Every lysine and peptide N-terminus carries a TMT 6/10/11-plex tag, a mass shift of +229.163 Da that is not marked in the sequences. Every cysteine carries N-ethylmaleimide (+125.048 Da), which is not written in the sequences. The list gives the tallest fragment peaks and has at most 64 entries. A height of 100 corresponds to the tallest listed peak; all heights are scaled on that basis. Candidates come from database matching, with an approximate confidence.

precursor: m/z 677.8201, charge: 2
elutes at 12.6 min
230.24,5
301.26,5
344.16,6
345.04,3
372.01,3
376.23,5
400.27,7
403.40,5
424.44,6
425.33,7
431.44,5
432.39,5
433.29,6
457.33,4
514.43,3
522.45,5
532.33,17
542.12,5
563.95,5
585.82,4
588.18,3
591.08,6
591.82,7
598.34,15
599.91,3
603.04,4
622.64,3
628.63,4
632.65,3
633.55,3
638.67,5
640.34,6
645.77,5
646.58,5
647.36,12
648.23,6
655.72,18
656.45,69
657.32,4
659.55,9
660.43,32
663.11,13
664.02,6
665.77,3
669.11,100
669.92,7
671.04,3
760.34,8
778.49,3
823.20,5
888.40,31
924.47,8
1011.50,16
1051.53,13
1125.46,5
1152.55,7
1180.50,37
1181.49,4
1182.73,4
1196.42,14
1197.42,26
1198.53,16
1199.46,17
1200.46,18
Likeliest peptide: NSTCQYER
Probability: 0.99
Next best: none
Molecular formula: C53[13C]4H88N15[15N]O20S
Calculated monoisotopic mass: 1353.6186 Da
From protein: GRIP and coiled-coil domain-containing protein 2 (Gcc2, Q8CHG3)
Residues: 1048-1055
Taxon: Mus musculus
Order taken from the database: none
Explained peaks:
924.47: y6
1011.50: y7
344.16: b1
532.33: b3
760.34: b4
888.40: b5
1051.53: b6
1180.50: b7
514.43: b3-H2O
1152.55: a7
669.11: precursor-H2O²⁺
1181.49: b7 isotope

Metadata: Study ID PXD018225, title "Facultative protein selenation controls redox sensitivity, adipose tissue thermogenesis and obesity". The biological material was derived from Mus musculus. Cleaved with trypsin. How were the spectra acquired? On LTQ Orbitrap Velos, using CID. Fragment m/z values are accurate only to about 0.5.